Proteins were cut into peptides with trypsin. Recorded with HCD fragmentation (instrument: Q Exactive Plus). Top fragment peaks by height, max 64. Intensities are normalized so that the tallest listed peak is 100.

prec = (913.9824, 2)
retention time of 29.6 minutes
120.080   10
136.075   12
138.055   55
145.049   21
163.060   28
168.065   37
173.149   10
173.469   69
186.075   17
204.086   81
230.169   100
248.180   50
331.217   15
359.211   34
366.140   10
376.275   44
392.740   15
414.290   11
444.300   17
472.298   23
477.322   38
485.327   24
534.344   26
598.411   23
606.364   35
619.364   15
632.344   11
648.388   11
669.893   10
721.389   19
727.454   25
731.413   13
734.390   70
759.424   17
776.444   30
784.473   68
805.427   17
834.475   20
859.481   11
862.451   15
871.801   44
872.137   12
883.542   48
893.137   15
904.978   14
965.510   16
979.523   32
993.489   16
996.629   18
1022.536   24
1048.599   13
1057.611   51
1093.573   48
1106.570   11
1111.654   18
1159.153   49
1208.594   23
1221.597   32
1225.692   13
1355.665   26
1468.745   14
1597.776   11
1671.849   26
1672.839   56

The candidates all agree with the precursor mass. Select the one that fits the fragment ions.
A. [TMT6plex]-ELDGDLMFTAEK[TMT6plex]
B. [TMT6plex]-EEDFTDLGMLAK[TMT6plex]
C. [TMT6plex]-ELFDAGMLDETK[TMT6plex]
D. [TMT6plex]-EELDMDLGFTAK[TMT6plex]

The answer is [TMT6plex]-ELFDAGMLDETK[TMT6plex], option C. Series b and y, matched ions: 5 for A, 3 for B, 20 for C and 3 for D.

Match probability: 0.99
What each peak is: 376.275 = y1, 477.322 = y2, 606.364 = y3, 721.389 = y4, 834.475 = y5, 965.510 = y6, 1022.536 = y7, 1093.573 = y8, 1208.594 = y9, 1355.665 = y10, 1468.745 = y11, 359.211 = b1, 472.298 = b2, 619.364 = b3, 734.390 = b4, 805.427 = b5, 862.451 = b6, 993.489 = b7, 1106.570 = b8, 1221.597 = b9, 331.217 = a1, 444.300 = a2, 904.978 = precursor-H2O^2, 120.080 = immonium F, 230.169 = whole tag